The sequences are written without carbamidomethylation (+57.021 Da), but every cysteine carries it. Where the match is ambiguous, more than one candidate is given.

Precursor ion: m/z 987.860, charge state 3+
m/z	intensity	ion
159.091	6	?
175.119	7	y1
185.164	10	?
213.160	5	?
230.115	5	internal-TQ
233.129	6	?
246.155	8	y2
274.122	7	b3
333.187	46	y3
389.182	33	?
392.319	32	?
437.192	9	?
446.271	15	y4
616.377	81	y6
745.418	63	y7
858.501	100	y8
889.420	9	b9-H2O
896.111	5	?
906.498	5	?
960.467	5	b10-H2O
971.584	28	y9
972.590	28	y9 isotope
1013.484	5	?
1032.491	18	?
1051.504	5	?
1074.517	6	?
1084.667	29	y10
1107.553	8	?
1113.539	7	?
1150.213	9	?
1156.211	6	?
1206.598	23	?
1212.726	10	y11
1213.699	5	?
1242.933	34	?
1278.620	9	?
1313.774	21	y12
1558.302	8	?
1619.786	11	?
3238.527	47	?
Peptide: MAAAFNTTVAALEDELTQLILEGLISAR [strong, 90%]
Modifications: none
Formula: C130H217N33O43S
Monoisotopic mass: 2960.5529 Da
Share of listed intensity explained: 60%
Backbone bonds with an ion: 12 of 27
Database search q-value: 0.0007
From protein: COP9 signalosome complex subunit 1 (GPS1, Q13098)
Location: 389-416
Taxon: Homo sapiens
Order not shown by the fragments: M1-A3, A4-L16, G23-L24

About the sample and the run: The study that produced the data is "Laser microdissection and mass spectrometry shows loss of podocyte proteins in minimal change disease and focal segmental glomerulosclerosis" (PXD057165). Species of origin: Homo sapiens. FFPE kidney sections on PEN slides, deparaffinized; glomeruli laser-microdissected; proteins extracted by heating at 98°C in Tris/zwittergent, reduced with TCEP, alkylated with iodoacetamide, digested with trypsin/LysC; label-free LC-MS/MS on Q Exactive. Sample conditions: material: kidney glomeruli (laser-microdissected, FFPE biopsy); clinical group: membranous nephropathy. Digested with trypsin. Recorded on Q Exactive.